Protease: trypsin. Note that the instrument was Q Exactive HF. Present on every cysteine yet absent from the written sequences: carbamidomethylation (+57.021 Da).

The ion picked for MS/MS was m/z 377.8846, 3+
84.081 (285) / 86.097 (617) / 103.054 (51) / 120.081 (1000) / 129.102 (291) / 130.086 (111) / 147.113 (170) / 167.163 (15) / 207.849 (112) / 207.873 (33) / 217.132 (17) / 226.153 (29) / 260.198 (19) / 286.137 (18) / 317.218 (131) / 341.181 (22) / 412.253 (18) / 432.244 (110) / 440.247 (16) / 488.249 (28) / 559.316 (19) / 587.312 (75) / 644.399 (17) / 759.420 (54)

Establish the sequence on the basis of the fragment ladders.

The uncharged mass of the precursor at m/z 377.8846 (3+) is 1130.632 Da.

y ions: C-terminus first, starting mass water plus a proton (19.018):
y1 147.113: +128.095 = K
y2 260.198: +113.085 = L/I
y3 317.218: +57.020 = G
y4 432.244: +115.026 = D
y6 644.399: +212.155 = a gap (could be L/I + V, in either order)
y7 759.420: +115.021 = D
Going from the last y ion to the whole peptide (MH+): 372.22 = a gap that this step does not resolve

b ladder, starting at 1.007 for a proton, read from the N-terminus:
b? 488.249: +487.242 = a gap that this step does not resolve
b? 587.312: +99.063 = V

Across the two ladders, b 587.312 to the complement of y 432.244: 113.09 = L/I

Partial sequence: <gap 372.22>DVLDGLK. L stands for leucine or isoleucine, which have the same mass.

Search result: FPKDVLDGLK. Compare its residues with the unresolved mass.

372.22: FPK, 372.216 by calculation
Total: 1130.634 Da calculated, 1130.632 Da from the precursor.

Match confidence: 0.99
Fragment matches: 147.113 = y1; 260.198 = y2; 317.218 = y3; 432.244 = y4; 644.399 = y6; 759.420 = y7; 488.249 = b4; 587.312 = b5; 129.102 = y1-H2O; 130.086 = y1-NH3; 217.132 = a2; 226.153 = internal PK; 286.137 = internal LDG; 341.181 = internal PKD; 440.247 = internal PKDV; 84.081 = imm(K-NH3); 86.097 = imm(L/I); 120.081 = imm(F)